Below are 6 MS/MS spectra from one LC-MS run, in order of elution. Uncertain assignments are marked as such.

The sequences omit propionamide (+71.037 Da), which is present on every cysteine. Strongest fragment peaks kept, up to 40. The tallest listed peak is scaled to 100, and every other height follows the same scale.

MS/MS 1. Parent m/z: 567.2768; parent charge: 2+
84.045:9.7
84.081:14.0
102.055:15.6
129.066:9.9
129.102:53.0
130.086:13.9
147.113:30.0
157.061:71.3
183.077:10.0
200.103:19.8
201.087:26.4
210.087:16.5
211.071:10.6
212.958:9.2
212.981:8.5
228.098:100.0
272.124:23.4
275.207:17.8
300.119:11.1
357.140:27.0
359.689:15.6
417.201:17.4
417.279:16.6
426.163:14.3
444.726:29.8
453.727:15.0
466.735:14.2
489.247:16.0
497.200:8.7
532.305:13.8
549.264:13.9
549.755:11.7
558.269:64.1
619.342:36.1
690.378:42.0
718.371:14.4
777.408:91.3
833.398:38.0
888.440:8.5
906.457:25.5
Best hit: (+27.99)-QAESASDAAKK
Reliability: strong, 90%
Calculated mass: 1132.5360 Da
Precursor error: +2.7 ppm
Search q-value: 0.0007
Protein match: B-cell receptor-associated protein (BCAP31, Q5E9F1)
Location: 139-149
Order not shown by the fragments: none
Marked peaks: 228.098 (b2) | 777.408 (y8) | 157.061 (b1) | 558.269 (precursor-18^2) | 129.102 (y1-18) | 690.378 (y7) | 619.342 (y6) | 147.113 (y1) | 444.726 (y9-18^2) | 357.140 (b3) | 201.087 (internal-AE) | 906.457 (y9) | 200.103 (a2) | 275.207 (y2) | 417.279 (y4) | 210.087 (b2-18) | 489.247 (y10^2) | 102.055 (imm(E)) | 453.727 (y9^2) | 426.163 (b4-18) | 84.081 (imm(K-17)) | 130.086 (y1-17) | 532.305 (y5) | 211.071 (b2-17) | 183.077 (internal-AE-18) | 129.066 (a1) | 84.045 (imm(E-18)) | 497.200 (b5-18) | 888.440 (y9-18)

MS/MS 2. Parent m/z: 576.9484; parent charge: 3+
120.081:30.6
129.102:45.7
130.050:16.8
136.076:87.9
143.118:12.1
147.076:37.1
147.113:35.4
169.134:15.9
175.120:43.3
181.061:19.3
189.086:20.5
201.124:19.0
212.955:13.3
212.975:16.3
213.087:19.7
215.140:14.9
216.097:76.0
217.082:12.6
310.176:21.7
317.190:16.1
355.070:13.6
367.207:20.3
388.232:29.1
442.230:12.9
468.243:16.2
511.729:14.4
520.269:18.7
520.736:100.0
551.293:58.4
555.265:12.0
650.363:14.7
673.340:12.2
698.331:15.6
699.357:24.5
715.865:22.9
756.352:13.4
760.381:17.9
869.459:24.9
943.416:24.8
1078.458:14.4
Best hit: FGKVDASDEEVYAAAR via the M+1 peak
Reliability: strong, 90%
Calculated mass: 1726.8162 Da
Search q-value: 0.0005
Protein match: Mitochondrial potassium channel ATP-binding subunit (ABCB8, G3MYQ9)
Location: 666-681
Order not shown by the fragments: F1-K3, V4-E10
Marked peaks: 136.076 (imm(Y)) | 551.293 (y5) | 175.120 (y1) | 120.081 (imm(F)) | 388.232 (y4) | 317.190 (y3) | 698.331 (y13^2) | 650.363 (y6) | 1078.458 (b10)

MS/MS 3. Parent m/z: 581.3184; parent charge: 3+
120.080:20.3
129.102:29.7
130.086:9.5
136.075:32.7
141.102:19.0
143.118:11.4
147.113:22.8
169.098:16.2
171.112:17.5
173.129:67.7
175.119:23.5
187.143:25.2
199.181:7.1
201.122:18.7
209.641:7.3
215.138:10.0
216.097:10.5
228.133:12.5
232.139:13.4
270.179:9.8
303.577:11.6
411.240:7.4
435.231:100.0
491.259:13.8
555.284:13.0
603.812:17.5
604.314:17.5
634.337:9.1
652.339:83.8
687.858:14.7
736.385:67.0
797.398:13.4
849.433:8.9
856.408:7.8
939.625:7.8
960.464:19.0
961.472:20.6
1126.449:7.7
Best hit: LGVPAPPTEAPRPPEGR via the M+1 peak
Reliability: very strong, 99%
Calculated mass: 1739.9319 Da
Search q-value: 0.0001
Protein match: DNA-directed RNA polymerase (POLRMT, E1BCZ0)
Location: 713-729
Order not shown by the fragments: L1-G2, P7-R12, P13-E15
Marked peaks: 652.339 (y12^2) | 736.385 (y14^2) | 175.119 (y1) | 604.314 (y11^2 M+1) | 603.812 (y11^2) | 171.112 (b2) | 687.858 (y13^2) | 491.259 (y14^3) | 232.139 (y2) | 555.284 (y5) | 143.118 (a2) | 270.179 (b3)

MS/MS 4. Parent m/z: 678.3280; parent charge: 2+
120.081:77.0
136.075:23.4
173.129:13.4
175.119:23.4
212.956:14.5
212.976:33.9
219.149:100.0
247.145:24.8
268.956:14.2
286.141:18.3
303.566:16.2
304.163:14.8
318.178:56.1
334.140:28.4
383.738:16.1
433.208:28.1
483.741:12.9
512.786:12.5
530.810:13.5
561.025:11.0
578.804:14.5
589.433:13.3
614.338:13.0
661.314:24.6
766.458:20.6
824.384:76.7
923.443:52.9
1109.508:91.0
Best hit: VFGEVYEVDE(+14.02)R
Reliability: moderate, 70%
Could also be: VFGEVYE(+14.02)VDER, very weak, 20%
Positional isomers that this scan does not fully resolve.
Protein match: Gamma-glutamylaminecyclotransferase (GGACT, Q0VFX9)
Location: 88-98
Marked peaks (first sequence): 219.149 (a2) | 1109.508 (y9) | 120.081 (imm(F)) | 824.384 (b7) | 318.178 (y2) | 923.443 (b8) | 334.140 (internal-FGE) | 433.208 (b4) | 247.145 (b2) | 661.314 (y5) | 175.119 (y1) | 136.075 (imm(Y)) | 286.141 (internal-GEV) | 304.163 (b3)

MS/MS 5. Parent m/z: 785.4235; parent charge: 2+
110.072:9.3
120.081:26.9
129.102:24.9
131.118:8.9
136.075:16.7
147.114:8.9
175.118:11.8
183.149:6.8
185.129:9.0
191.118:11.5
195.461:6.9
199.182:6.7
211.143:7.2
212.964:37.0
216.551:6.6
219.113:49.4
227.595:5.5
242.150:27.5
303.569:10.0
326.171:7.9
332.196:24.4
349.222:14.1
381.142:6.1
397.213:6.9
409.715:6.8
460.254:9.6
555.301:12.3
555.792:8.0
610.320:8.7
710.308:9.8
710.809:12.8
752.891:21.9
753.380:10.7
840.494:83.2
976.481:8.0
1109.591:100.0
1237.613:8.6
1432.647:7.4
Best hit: FALQPGDPSTGPLIR via the M+1 peak
Reliability: moderate, 80%
Marked peaks: 1109.591 (y11) | 840.494 (y8) | 219.113 (b2) | 242.150 (internal-LQ) | 120.081 (imm(F)) | 332.196 (b3) | 555.301 (y11^2) | 175.118 (y1) | 191.118 (a2) | 460.254 (b4) | 185.129 (internal-AL) | 610.320 (y12-18^2) | 211.143 (internal-PL) | 183.149 (internal-PL-28)

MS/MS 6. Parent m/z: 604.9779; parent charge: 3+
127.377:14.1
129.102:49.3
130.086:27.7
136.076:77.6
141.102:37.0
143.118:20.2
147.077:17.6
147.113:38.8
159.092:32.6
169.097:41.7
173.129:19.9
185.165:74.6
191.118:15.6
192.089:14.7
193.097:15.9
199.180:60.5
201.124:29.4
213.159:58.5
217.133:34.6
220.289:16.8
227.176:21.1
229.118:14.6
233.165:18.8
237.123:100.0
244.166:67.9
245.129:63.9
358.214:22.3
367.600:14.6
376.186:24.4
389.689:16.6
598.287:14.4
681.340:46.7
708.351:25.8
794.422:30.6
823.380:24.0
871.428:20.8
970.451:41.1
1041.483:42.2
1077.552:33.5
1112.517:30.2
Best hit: IVIFDM(+15.99)PWIMNAAFK via the M+1 peak
Reliability: strong, 90%
Calculated mass: 1810.9150 Da
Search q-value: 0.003
Protein match: Motile sperm domain containing 2 (MOSPD2, A0AAA9T770)
Location: 188-202
Order not shown by the fragments: I1-V2, I3-M6, P7-W8, M10-F14
Marked peaks: 185.165 (a2) | 213.159 (b2) | 129.102 (y1-18) | 681.340 (y6) | 147.113 (y1) | 1077.552 (y9) | 159.092 (imm(W)) | 794.422 (y7) | 130.086 (y1-17) | 376.186 (internal-IFD)

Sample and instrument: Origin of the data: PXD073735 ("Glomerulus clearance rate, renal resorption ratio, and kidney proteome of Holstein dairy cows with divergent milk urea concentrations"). The material is from Bos taurus. Sample conditions: strain: German Holstein; material: kidney cortex and medulla; medium: total mixed ration, 15% crude protein. The sample was digested using trypsin. Analysis was carried out on Q Exactive HF.